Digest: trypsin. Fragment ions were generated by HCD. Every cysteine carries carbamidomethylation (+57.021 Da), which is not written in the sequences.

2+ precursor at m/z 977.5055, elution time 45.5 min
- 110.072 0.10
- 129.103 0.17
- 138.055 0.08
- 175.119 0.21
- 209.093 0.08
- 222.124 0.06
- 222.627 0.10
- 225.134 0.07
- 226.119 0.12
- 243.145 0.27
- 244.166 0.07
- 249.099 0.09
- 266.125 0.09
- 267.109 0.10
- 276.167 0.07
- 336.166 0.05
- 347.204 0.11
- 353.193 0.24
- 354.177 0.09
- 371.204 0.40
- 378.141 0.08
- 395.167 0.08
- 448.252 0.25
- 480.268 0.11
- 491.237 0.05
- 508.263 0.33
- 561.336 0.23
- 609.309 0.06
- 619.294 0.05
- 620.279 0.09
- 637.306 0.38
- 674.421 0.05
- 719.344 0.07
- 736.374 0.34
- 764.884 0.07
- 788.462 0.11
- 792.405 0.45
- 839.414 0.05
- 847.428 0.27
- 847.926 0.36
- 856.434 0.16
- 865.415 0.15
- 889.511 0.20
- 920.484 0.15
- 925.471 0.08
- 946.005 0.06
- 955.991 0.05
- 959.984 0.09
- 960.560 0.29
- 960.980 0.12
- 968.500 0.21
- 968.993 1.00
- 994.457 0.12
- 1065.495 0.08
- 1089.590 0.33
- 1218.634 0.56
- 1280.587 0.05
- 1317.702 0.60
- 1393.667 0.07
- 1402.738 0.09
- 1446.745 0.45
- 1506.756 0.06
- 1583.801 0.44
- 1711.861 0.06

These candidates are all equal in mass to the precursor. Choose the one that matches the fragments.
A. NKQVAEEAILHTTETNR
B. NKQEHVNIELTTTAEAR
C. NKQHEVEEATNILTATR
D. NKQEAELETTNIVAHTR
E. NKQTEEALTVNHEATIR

The answer is NKQHEVEEATNILTATR, option C. Matched b and y ion counts: 8 for A, 12 for B, 28 for C, 9 for D and 9 for E.

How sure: confident, 99%
Fragment assignments: 968.993 = parent-NH3^2 | 1317.702 = y12 | 1218.634 = y11 | 1446.745 = y13 | 792.405 = y14^2 | 1583.801 = y14 | 371.204 = b3 | 637.306 = b5 | 847.926 = y15-NH3^2 | 736.374 = b6 | 508.263 = b4 | 1089.590 = y10 | 243.145 = b2 | 847.428 = y15-H2O^2 | 448.252 = y4 | 353.193 = b3-H2O | 561.336 = y5 | 968.500 = parent-H2O^2 | 175.119 = y1 | 889.511 = y8 | 856.434 = y15^2 | 920.484 = y16^2 | 865.415 = b7 | 226.119 = b2-NH3 | 994.457 = b8 | 347.204 = y3 | 480.268 = a4 | 788.462 = y7 | 267.109 = int. HE | 110.072 = immonium H | 354.177 = b3-NH3 | 249.099 = int. HE-H2O | 266.125 = int. QH | 620.279 = b5-NH3 | 1065.495 = b9 | 395.167 = int. QHE | 225.134 = b2-H2O | 719.344 = b6-NH3 | 1393.667 = b12 | 276.167 = y2 | 1711.861 = y15 | 609.309 = a5 | 1506.756 = b13 | 491.237 = b4-NH3 | 619.294 = b5-H2O | 674.421 = y6 | 1280.587 = b11